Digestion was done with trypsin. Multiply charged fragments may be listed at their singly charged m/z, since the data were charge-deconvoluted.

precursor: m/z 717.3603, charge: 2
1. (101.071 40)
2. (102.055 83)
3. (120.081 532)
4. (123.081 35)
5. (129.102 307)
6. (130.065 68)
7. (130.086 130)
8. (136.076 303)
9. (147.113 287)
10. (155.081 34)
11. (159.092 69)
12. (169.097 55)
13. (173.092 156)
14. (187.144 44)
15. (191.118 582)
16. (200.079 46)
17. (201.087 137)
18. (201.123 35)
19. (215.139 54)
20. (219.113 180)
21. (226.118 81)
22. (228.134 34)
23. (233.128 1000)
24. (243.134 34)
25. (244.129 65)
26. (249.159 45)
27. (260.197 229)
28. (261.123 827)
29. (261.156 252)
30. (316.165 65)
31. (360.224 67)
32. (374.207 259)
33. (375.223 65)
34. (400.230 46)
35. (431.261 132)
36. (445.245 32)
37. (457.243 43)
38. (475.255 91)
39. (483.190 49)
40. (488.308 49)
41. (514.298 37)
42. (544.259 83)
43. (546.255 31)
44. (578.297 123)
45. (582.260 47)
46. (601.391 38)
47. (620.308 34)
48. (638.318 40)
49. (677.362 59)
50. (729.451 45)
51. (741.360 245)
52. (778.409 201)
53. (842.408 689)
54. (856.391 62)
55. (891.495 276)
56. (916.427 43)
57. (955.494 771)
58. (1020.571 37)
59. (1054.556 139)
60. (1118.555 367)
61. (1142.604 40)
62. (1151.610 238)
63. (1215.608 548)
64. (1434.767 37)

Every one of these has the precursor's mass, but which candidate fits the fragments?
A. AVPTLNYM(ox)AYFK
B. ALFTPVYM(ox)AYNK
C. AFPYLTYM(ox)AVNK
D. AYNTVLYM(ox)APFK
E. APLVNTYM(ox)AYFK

The answer is C.

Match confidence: 99%
Peaks accounted for: 233.128 int. PY-CO, 261.123 int. PY, 955.494 y(8), 842.408 y(7), 191.118 a(2), 1215.608 y(10), 120.081 Imm-F, 1118.555 y(9), 129.102 y(1)-H2O, 136.076 Imm-Y, 147.113 y(1), 891.495 y(8)-CH4SO, 374.207 int. PYL, 261.156 y(2), 741.360 y(6), 1151.610 y(10)-CH4SO, 778.409 y(7)-CH4SO, 219.113 b(2), 1054.556 y(9)-CH4SO, 431.261 y(4), 130.086 y(1)-NH3, 578.297 y(5), 475.255 int. PYLT, 360.224 y(3), 244.129 y(2)-NH3, 316.165 b(3), 677.362 y(6)-CH4SO, 215.139 int. LT, 483.190 int. TYM(ox)A, 187.144 int. LT-CO, 638.318 int. PYLTY, 514.298 y(5)-CH4SO